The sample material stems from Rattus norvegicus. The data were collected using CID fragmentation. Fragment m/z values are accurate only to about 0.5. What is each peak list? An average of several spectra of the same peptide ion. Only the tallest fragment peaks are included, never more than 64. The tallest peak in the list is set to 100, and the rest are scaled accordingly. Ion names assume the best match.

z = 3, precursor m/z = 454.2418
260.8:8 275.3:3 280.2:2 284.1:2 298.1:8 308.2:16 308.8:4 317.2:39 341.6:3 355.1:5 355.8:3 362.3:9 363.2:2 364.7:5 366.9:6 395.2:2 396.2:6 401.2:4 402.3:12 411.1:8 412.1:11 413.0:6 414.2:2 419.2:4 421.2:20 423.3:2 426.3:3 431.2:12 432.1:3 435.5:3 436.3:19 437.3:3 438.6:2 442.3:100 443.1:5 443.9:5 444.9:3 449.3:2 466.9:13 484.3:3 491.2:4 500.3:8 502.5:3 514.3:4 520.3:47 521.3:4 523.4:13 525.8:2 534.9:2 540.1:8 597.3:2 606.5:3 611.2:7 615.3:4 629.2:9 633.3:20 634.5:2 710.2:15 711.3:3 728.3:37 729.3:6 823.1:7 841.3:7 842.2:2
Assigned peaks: b_2-H2O (298.1), y_6-H2O++ (308.2), y_6++ (317.2), y_3 (362.3), y_3 13C (363.2), a_3 (401.2), y_8++ (402.3), b_3-H2O (411.1), b_7-H2O++ or b_3-NH3 (412.1), b_7++ (421.2), y_4-H2O (431.2), y_4-H2O 13C (432.1), y_4 (449.3), y_9++ (466.9), y_5 (520.3), y_5 13C (521.3), y_10++ (523.4), b_5 (629.2), y_6 (633.3), b_6 (728.3), b_6 13C (729.3), b_7 (841.3), b_7 13C (842.2)
Candidate peptides:
1. EWLEAVLASSQK (99%)
PTMs: none | Elemental formula: C61H97N15O20 | Bonds covered: 8 of 11 | Residues whose order the peaks leave open: E1-W2, S10-K12